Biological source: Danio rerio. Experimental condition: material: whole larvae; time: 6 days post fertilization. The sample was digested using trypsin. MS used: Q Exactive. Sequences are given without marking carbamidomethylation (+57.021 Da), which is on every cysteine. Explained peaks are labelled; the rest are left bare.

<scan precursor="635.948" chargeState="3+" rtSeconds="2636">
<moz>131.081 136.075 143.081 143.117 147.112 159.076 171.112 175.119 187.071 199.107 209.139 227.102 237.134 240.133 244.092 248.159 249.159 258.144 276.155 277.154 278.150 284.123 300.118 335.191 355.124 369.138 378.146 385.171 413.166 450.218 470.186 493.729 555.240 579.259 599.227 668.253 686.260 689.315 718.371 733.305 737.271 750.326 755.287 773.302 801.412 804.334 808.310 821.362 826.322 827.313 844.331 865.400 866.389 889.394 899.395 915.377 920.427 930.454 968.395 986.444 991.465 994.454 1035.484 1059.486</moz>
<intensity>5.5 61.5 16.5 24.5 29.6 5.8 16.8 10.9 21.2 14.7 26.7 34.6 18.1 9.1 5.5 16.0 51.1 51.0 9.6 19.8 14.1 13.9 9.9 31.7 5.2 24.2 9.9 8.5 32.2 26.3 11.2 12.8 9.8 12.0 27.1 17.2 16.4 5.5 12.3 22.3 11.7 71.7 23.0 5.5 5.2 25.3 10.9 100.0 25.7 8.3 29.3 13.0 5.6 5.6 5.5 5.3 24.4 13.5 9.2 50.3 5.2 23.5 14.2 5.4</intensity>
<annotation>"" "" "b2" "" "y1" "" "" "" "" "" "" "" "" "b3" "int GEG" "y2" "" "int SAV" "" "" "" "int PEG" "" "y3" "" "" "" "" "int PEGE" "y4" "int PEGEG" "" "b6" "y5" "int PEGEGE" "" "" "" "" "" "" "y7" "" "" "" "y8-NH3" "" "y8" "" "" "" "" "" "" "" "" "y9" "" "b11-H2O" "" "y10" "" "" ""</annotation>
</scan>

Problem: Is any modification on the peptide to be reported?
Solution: No, none to report.

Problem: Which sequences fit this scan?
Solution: AAPEGEGESSAVANGEDSTK, probability 99%

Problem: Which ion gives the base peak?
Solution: The ion y8 gives the peak at m/z 821.362; it corresponds to the last 8 residues (ANGEDSTK), charge 1+.

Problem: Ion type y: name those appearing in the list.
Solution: y1, y2, y3, y4, y5, y7, y8, y9 and y10.

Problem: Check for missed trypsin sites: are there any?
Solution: No.

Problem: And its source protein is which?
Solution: Myristoylated alanine-rich C-kinase substrate (marcksb, F6NXD5), residues 78 to 97.